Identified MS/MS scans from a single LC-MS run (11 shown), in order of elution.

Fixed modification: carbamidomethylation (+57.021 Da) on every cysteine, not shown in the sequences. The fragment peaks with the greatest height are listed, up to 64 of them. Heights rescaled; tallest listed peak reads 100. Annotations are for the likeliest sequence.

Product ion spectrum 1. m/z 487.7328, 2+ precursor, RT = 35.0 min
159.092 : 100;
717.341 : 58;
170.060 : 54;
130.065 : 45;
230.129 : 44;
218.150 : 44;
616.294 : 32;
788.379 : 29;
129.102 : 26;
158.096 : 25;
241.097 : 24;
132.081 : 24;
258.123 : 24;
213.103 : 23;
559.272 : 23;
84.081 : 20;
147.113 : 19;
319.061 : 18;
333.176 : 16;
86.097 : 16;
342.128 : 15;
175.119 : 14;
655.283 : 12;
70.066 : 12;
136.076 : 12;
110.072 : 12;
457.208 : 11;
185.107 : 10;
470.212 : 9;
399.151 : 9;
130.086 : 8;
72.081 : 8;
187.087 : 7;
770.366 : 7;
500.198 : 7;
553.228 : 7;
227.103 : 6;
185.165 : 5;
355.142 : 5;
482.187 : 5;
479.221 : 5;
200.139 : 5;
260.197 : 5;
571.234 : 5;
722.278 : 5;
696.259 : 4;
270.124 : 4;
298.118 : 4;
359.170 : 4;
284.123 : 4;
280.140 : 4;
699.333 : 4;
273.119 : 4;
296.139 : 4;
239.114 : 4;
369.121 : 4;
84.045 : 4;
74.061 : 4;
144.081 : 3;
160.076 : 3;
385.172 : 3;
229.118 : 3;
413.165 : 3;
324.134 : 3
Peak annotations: 147.113: y1 +K | 218.150: y2 +A | 333.176: y3 +D | 559.272: y5 +PE | 280.140: y5++ | 616.294: y6 +G | 717.341: y7 +T | 788.379: y8 +A | 258.123: b2 +WA | 359.170: b3 +T | 129.102: y1-H2O | 130.086: y1-NH3 | 200.139: y2-H2O | 699.333: y7-H2O | 770.366: y8-H2O | 230.129: a2 | 479.221: precursor-NH3++ | 227.103: int. PE | 284.123: int. GPE | 342.128: int. PED | 385.172: int. TGPE | 399.151: int. GPED | 413.165: int. PEDA | 70.066: imm. P | 74.061: imm. T | 84.045: imm. E-H2O | 84.081: imm. K-NH3 | 159.092: imm. W
Best hit: WATGPEDAK, high
PTMs: none; Error: +0.6 ppm; Cleavages seen: 7 of 8; Organism: Segatella baroniae

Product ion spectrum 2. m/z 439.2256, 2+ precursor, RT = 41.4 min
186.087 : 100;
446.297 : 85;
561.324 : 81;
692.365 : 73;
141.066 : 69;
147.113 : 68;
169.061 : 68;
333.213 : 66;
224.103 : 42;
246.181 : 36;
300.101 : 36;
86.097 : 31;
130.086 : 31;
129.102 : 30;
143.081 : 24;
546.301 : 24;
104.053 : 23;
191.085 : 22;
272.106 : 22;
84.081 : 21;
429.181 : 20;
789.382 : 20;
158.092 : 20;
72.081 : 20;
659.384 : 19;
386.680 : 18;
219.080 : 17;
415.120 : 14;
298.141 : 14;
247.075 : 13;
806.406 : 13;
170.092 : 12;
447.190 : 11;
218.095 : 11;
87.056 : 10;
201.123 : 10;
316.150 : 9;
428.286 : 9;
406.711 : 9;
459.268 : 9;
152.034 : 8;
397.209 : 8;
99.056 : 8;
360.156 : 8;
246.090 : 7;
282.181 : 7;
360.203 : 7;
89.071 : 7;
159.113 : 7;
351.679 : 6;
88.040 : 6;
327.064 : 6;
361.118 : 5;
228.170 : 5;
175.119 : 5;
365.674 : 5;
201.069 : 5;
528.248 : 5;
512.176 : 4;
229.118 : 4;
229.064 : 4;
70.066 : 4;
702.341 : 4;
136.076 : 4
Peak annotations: 147.113: y1 +K | 246.181: y2 +V | 333.213: y3 +S | 446.297: y4 +L | 561.324: y5 +D | 692.365: y6 +M | 806.406: y7 +N | 186.087: b2 +AN | 129.102: y1-H2O | 130.086: y1-NH3 | 228.170: y2-H2O | 428.286: y4-H2O | 789.382: y7-NH3 | 169.061: b2-NH3 | 300.101: b3-NH3 | 158.092: a2 | 201.123: int. LS | 218.095: int. NM-CO | 219.080: int. MD-CO | 229.118: int. DL | 246.090: int. NM | 247.075: int. MD | 298.141: int. DLS-H2O | 316.150: int. DLS | 360.156: int. MDL | 361.118: int. NMD | 447.190: int. MDLS | 72.081: imm. V | 84.081: imm. K-NH3 | 86.097: imm. L/I | 87.056: imm. N | 88.040: imm. D | 104.053: imm. M
Best hit: ANMDLSVK, high
PTMs: none; Error: -1.0 ppm; Cleavages seen: 7 of 7; Organism: Segatella baroniae

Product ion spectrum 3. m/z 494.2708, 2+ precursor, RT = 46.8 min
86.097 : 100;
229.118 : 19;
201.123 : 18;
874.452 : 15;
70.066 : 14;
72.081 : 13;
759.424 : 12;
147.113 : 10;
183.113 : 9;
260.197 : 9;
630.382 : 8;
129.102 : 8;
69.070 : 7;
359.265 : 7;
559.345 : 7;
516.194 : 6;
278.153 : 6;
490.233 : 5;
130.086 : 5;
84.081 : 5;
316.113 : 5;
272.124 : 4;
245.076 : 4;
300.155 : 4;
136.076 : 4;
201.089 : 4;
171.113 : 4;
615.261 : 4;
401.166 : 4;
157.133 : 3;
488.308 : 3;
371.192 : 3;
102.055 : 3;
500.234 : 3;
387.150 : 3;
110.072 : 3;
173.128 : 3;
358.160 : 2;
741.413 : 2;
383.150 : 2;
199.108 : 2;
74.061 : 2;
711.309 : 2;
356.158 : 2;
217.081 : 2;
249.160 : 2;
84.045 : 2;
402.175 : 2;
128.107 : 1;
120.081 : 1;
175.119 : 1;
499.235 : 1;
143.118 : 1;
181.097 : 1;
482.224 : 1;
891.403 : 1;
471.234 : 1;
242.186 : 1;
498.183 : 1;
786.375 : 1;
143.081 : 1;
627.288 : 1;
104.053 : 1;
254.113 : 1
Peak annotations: 147.113: y1 +K | 260.197: y2 +L | 359.265: y3 +V | 488.308: y4 +E | 559.345: y5 +A | 630.382: y6 +A | 759.424: y7 +E | 874.452: y8 +D | 229.118: b2 +ID | 358.160: b3 +E | 500.234: b5 +AA | 129.102: y1-H2O | 130.086: y1-NH3 | 242.186: y2-H2O | 741.413: y7-H2O | 482.224: b5-H2O | 201.123: a2 | 143.081: int. AA | 217.081: int. DE-CO | 245.076: int. DE | 254.113: int. EAA-H2O | 272.124: int. EAA | 300.155: int. AEV | 316.113: int. DEA | 371.192: int. AAEV | 387.150: int. DEAA | 401.166: int. EAAE | 72.081: imm. V | 84.045: imm. E-H2O | 84.081: imm. K-NH3 | 86.097: imm. L/I | 102.055: imm. E
Best hit: IDEAAEVLK, high
PTMs: none; Error: -1.4 ppm; Cleavages seen: 8 of 8; Organism: Segatella baroniae

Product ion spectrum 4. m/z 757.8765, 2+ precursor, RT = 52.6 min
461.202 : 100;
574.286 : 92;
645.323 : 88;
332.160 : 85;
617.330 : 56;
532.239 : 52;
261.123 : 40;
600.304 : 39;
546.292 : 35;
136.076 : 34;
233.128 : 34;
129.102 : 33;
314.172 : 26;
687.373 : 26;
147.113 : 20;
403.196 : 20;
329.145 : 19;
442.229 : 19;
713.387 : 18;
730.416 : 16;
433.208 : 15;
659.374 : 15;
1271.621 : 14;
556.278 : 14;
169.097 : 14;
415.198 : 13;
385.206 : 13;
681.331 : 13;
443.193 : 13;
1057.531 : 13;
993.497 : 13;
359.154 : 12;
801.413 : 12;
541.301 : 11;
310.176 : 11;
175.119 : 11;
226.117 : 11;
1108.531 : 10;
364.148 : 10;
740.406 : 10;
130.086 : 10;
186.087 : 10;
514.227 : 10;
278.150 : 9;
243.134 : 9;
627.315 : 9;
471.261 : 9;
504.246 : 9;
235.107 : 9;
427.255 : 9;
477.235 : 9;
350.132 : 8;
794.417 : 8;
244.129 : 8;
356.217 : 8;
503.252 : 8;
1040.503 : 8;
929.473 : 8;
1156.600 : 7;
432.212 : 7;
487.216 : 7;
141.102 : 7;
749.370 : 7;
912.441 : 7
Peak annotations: 147.113: y1 +K | 310.176: y2 +Y | 801.413: y7 | 929.473: y8 +Q | 1057.531: y9 +Q | 1156.600: y10 +V | 1271.621: y11 +D | 244.129: b2 +DK | 359.154: b3 +D | 129.102: y1-H2O | 130.086: y1-NH3 | 912.441: y8-NH3 | 1040.503: y9-NH3 | 627.315: y11-H2O++ | 226.117: b2-H2O | 749.370: precursor-NH3++ | 136.076: imm. Y
Best hit: DKDVQQSFGSLYK, fairly high
PTMs: none; Error: -1.9 ppm; Cleavages seen: 7 of 12; Organism: Segatella baroniae

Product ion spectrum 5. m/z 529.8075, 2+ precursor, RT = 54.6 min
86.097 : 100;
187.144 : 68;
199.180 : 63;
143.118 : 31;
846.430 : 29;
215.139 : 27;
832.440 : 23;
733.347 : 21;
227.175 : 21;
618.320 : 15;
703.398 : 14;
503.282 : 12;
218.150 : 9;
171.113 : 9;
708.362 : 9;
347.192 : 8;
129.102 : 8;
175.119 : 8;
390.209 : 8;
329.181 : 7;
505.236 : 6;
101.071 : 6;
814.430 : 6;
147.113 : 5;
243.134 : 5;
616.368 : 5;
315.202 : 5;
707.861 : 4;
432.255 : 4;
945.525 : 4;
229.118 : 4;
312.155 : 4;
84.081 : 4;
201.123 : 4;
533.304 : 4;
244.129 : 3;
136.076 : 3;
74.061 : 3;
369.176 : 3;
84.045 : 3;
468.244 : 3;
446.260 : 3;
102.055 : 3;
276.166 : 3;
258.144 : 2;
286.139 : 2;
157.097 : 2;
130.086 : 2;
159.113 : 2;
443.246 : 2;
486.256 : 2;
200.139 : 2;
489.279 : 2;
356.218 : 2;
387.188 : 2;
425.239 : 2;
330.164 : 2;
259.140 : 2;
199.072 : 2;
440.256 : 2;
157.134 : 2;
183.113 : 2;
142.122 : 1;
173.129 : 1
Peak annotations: 147.113: y1 +K | 218.150: y2 +A | 347.192: y3 +E | 446.260: y4 +V | 503.282: y5 +G | 616.368: y6 +L | 703.398: y7 +S | 832.440: y8 +E | 945.525: y9 +L | 227.175: b2 +LL | 356.218: b3 +E | 443.246: b4 +S | 129.102: y1-H2O | 130.086: y1-NH3 | 200.139: y2-H2O | 201.123: y2-NH3 | 329.181: y3-H2O | 330.164: y3-NH3 | 486.256: y5-NH3 | 814.430: y8-H2O | 425.239: b4-H2O | 199.180: a2 | 143.118: int. LG-CO | 157.097: int. GV | 171.113: int. LG | 229.118: int. VE | 243.134: int. LE | 258.144: int. SLG | 286.139: int. GVE | 387.188: int. ESLG | 84.045: imm. E-H2O | 84.081: imm. K-NH3 | 86.097: imm. L/I | 102.055: imm. E
Best hit: LLESLGVEAK, high
PTMs: none; Error: -1.4 ppm; Cleavages seen: 9 of 9; Organism: Segatella baroniae
Another precursor seems to contribute: TLLDIDNTR/2 at m/z 530.78, with 175.119: y1 | 215.139: b2 | 276.166: y2 | 390.209: y3 | 505.236: y4 | 618.320: y5 | 733.347: y6 | 846.430: y7

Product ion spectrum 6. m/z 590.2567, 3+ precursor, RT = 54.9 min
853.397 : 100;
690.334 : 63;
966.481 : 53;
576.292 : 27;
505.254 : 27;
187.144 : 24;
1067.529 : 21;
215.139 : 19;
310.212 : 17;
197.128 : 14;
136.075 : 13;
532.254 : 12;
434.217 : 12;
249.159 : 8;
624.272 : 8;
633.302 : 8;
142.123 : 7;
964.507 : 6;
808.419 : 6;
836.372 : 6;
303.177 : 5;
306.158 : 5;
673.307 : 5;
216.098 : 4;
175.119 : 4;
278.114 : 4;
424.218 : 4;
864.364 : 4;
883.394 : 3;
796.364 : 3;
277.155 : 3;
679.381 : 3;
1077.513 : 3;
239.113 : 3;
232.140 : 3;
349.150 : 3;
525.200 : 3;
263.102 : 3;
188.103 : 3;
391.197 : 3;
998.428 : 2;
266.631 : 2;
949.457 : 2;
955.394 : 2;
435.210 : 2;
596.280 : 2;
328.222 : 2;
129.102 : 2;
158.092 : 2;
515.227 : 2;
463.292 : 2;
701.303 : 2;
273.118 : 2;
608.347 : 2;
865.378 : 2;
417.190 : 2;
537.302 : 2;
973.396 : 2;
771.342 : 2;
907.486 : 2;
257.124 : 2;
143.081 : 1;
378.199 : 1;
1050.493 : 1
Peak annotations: 175.119: y1 +R | 306.158: y2 +M | 532.254: y4 +PE | 266.631: y4++ | 633.302: y5 +T | 796.364: y6 +Y | 883.394: y7 +S | 998.428: y8 +D | 239.113: b2 +TH | 525.200: b5 +NDG | 263.102: b5++ | 624.272: b6 +V | 771.342: b7 +F | 973.396: b9 +DS | 158.092: y1-NH3 | 417.190: y3-H2O | 515.227: y4-NH3 | 865.378: y7-H2O | 955.394: b9-H2O | 596.280: a6 | 136.075: imm. Y
Best hit: THNDGVFDSYTPEMR, fairly high
PTMs: none; Error: -2.2 ppm; Cleavages seen: 10 of 14; Organism: Segatella baroniae
Another precursor seems to contribute: ITIYNAAMAGR/2 at m/z 590.81, with 215.139: b2 | 232.140: y2 | 303.177: y3 | 328.222: b3 | 434.217: y4 | 505.254: y5 | 576.292: y6 | 690.334: y7 | 853.397: y8 | 966.481: y9 | 1067.529: y10

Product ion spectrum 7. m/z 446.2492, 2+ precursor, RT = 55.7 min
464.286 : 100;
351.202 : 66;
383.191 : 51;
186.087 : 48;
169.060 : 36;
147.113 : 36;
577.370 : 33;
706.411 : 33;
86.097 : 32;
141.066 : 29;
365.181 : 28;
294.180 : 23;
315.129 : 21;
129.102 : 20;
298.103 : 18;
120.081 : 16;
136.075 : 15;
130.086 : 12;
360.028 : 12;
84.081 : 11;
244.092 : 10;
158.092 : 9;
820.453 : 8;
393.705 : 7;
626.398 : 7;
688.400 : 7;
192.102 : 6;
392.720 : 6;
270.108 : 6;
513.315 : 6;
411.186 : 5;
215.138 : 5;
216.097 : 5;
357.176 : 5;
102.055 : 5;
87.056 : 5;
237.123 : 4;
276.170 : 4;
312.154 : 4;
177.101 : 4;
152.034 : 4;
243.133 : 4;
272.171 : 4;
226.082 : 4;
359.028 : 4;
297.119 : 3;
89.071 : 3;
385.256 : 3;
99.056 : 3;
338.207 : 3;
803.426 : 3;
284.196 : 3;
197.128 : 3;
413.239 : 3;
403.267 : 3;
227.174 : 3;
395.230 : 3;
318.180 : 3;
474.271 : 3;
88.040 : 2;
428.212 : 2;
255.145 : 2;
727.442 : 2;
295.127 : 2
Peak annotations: 147.113: y1 +K | 294.180: y2 +F | 351.202: y3 +G | 464.286: y4 +L | 577.370: y5 +I | 706.411: y6 +E | 820.453: y7 +N | 186.087: b2 +AN | 315.129: b3 +E | 428.212: b4 +I | 129.102: y1-H2O | 130.086: y1-NH3 | 276.170: y2-H2O | 688.400: y6-H2O | 803.426: y7-NH3 | 169.060: b2-NH3 | 297.119: b3-H2O | 298.103: b3-NH3 | 411.186: b4-NH3 | 158.092: a2 | 215.138: int. EI-CO | 216.097: int. NE-CO | 226.082: int. NE-H2O | 227.174: int. IL | 243.133: int. EI | 244.092: int. NE | 284.196: int. ILG | 318.180: int. LGF | 357.176: int. NEI | 413.239: int. EILG | 84.081: imm. K-NH3 | 86.097: imm. L/I | 87.056: imm. N | 102.055: imm. E | 120.081: imm. F
Best hit: ANEILGFK, high
PTMs: none; Error: -2.6 ppm; Cleavages seen: 7 of 7; Organism: Segatella baroniae

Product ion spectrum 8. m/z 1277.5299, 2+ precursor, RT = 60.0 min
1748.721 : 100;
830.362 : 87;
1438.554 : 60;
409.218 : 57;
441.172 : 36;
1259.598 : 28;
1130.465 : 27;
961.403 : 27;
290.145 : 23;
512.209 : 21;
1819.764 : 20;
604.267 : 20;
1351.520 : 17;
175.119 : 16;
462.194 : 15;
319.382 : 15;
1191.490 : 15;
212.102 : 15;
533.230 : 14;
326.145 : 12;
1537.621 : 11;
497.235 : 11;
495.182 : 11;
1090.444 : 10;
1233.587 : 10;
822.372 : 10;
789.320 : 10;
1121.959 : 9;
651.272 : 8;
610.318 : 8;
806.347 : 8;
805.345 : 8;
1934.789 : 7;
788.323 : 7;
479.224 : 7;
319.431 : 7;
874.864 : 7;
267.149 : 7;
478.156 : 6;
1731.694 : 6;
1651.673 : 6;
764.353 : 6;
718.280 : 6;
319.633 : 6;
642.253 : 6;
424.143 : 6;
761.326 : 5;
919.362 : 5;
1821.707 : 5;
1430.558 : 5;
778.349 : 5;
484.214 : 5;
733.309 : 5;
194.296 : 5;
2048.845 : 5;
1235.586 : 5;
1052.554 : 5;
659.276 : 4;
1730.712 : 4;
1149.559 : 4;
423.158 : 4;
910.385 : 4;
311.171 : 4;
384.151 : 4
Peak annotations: 175.119: y1 +R | 290.145: y2 +D | 462.194: y4 +GD | 533.230: y5 +A | 604.267: y6 +A | 733.309: y7 +E | 830.362: y8 +P | 961.403: y9 +M | 1090.444: y10 +E | 1191.490: y11 +T | 1351.520: y12 +C | 1438.554: y13 +S | 1537.621: y14 +V | 1651.673: y15 +N | 1748.721: y16 +P | 874.864: y16++ | 1819.764: y17 +A | 910.385: y17++ | 1934.789: y18 +D | 1130.465: y21++ +PNN | 806.347: b7 | 1730.712: y16-H2O | 1731.694: y16-NH3 | 1121.959: y21-NH3++ | 718.280: b6-NH3 | 789.320: b7-NH3 | 267.149: a2 | 778.349: a7 | 212.102: int. PN | 311.171: int. PNV | 326.145: int. PNN | 441.172: int. PNND | 478.156: int. SCTE | 512.209: int. PNNDA | 659.276: int. PNVSCT
Best hit: FFPNNDAPNVSCTEMPEAAGDDR, high
PTMs: only the fixed ones; Error: -3.3 ppm; Cleavages seen: 18 of 22; Organism: Segatella baroniae

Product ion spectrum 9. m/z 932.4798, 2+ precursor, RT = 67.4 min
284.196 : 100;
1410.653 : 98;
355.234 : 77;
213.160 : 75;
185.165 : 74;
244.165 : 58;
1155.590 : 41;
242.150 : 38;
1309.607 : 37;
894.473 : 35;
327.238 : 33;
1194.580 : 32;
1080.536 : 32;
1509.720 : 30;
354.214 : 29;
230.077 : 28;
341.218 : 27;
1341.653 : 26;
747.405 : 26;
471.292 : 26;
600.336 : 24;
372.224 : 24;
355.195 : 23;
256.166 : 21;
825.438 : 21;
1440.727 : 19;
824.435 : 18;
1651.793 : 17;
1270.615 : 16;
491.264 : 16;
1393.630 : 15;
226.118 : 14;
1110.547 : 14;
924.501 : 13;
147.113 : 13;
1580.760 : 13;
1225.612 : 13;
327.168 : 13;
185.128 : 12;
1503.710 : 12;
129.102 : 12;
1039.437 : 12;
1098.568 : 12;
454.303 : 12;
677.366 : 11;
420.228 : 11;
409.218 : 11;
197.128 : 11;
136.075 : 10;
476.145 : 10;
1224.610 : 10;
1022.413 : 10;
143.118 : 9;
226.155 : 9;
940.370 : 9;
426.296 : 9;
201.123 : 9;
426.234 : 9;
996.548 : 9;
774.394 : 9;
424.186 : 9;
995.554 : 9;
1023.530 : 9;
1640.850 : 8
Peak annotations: 147.113: y1 +K | 244.165: y2 +P | 372.224: y3 +Q | 471.292: y4 +V | 600.336: y5 +E | 747.405: y6 +F | 894.473: y7 +F | 1080.536: y9 +GE | 1194.580: y10 +N | 1309.607: y11 +D | 1410.653: y12 +T | 1509.720: y13 +V | 1580.760: y14 +A | 1651.793: y15 +A | 213.160: b2 +VI | 284.196: b3 +A | 355.234: b4 +A | 454.303: b5 +V | 129.102: y1-H2O | 226.155: y2-H2O | 354.214: y3-H2O | 355.195: y3-NH3 | 1393.630: y12-NH3 | 185.165: a2 | 327.238: a4 | 185.128: int. IA | 201.123: int. VT | 226.118: int. QP | 230.077: int. DN | 242.150: int. AAV | 256.166: int. IAA | 424.186: int. EFF
Best hit: VIAAVTDNGEFFEVQPK, high
PTMs: none; Error: +1.9 ppm; Cleavages seen: 14 of 16; Organism: Segatella baroniae

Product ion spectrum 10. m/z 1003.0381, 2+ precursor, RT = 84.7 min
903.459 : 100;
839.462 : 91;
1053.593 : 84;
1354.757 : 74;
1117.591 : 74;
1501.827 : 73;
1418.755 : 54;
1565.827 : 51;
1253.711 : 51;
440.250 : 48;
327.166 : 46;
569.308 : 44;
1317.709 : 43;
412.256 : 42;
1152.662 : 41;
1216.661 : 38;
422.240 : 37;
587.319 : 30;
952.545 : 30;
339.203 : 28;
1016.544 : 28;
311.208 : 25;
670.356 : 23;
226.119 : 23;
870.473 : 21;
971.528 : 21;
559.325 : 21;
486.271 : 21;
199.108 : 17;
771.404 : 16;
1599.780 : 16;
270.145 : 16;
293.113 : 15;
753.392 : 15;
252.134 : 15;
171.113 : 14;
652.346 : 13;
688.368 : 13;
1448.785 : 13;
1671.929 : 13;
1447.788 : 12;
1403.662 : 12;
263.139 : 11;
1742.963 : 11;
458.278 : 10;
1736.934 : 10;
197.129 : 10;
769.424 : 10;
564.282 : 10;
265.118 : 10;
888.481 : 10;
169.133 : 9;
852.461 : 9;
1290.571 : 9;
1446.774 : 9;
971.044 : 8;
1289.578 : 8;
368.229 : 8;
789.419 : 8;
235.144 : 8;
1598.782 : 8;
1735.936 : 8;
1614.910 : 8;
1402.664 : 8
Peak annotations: 564.282: y4 | 903.459: y7 +PIE | 1016.544: y8 +L | 1117.591: y9 +T | 1216.661: y10 +V | 1317.709: y11 +T | 1418.755: y12 +T | 1565.827: y13 +F | 1735.936: y15 +GL | 199.108: b2 +TP | 270.145: b3 +A | 327.166: b4 +G | 440.250: b5 +L | 587.319: b6 +F | 688.368: b7 +T | 789.419: b8 +T | 888.481: b9 +V | 839.462: y7-CH4SO | 952.545: y8-CH4SO | 1053.593: y9-CH4SO | 1152.662: y10-CH4SO | 1253.711: y11-CH4SO | 1354.757: y12-CH4SO | 1501.827: y13-CH4SO | 1614.910: y14-CH4SO | 1671.929: y15-CH4SO | 1742.963: y16-CH4SO | 252.134: b3-H2O | 422.240: b5-H2O | 569.308: b6-H2O | 670.356: b7-H2O | 771.404: b8-H2O | 870.473: b9-H2O | 971.528: b10-H2O | 171.113: a2 | 412.256: a5 | 559.325: a6 | 971.044: precursor-CH4SO++ | 226.119: int. PAG | 339.203: int. PAGL | 486.271: int. PAGLF | 1736.934: y15 isotope
Best hit: TPAGLFTTVTLPIEEIM(+15.99)R, high
PTMs: oxidation on M17; Error: +0.7 ppm; Cleavages seen: 11 of 17; Organism: Segatella baroniae

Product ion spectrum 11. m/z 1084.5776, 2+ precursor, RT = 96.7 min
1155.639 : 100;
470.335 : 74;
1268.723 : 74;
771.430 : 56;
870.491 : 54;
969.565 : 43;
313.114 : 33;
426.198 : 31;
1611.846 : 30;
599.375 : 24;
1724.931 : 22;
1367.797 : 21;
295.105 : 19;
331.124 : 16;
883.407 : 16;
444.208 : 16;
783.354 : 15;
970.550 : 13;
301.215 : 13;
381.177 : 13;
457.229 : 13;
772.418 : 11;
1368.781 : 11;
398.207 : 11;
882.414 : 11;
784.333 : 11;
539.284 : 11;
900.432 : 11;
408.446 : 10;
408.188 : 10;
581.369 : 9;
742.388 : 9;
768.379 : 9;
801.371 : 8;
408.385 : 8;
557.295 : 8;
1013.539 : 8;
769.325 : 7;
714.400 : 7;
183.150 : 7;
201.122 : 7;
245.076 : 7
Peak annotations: 470.335: y4 | 599.375: y5 +E | 714.400: y6 +D | 771.430: y7 +G | 870.491: y8 +V | 969.565: y9 +V | 1155.639: y10 +W | 1268.723: y11 +I | 1367.797: y12 +V | 1611.846: y14 +DE | 1724.931: y15 +I | 331.124: b3 +ENS | 444.208: b4 +I | 557.295: b5 +I | 801.371: b7 +DE | 900.432: b8 +V | 581.369: y5-H2O | 313.114: b3-H2O | 426.198: b4-H2O | 539.284: b5-H2O | 783.354: b7-H2O | 784.333: b7-NH3 | 882.414: b8-H2O | 883.407: b8-NH3 | 201.122: int. SI | 245.076: int. DE | 457.229: int. IDEV
Best hit: ENSIIDEVIWVVGDEPILK, high
PTMs: none; Error: -0.3 ppm; Cleavages seen: 12 of 18; Organism: Segatella baroniae

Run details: The specimen is from Segatella baroniae B14. Sample conditions: strain: B14; material: cells; medium: M2-B. Digestion enzyme: trypsin. The measurements used Q Exactive HF as the mass spectrometer and HCD for fragmentation.